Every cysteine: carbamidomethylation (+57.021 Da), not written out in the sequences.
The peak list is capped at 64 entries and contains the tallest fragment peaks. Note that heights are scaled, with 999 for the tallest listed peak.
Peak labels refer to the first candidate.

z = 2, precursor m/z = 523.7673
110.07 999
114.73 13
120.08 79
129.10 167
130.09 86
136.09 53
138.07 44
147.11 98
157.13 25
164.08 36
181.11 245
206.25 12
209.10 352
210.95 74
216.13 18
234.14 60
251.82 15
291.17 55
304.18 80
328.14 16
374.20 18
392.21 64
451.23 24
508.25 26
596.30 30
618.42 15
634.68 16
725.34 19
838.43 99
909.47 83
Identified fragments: 147.11: y1 +K; 234.14: y2 +S; 291.17: y3 +G; 392.21: y4 +T; 596.30: y6 +GF; 725.34: y7 +E; 838.43: y8 +L; 909.47: y9 +A; 209.10: b2 +HA; 451.23: b4 +LE; 508.25: b5 +G; 129.10: y1-18; 130.09: y1-17; 216.13: y2-18; 374.20: y4-18; 304.18: b3-18; 181.11: a2; 110.07: Imm-H; 120.08: Imm-F
Assignment: HALEGFTGSK, probability 0.99
Molecular formula: C46H71N13O15 | Theoretical neutral mass: 1045.5193 Da | Precursor mass error: +0.8 ppm | Explained intensity: 89% | Bond coverage: 9 of 9 | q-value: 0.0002 | Stretches of unproven order: none

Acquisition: The sample under study is from Cupriavidus necator H16. Recorded for this sample: strain: Re2058/pCB113 (derived from H16); material: promoter pull-down eluate from crude protein extract; medium: mineral salts medium with canola oil and urea; treatment: promoter DNA pull-down. The proteins were cleaved with trypsin. Instrument used: Q Exactive HF. The software merged each recognised isotope cluster into one peak at charge 1.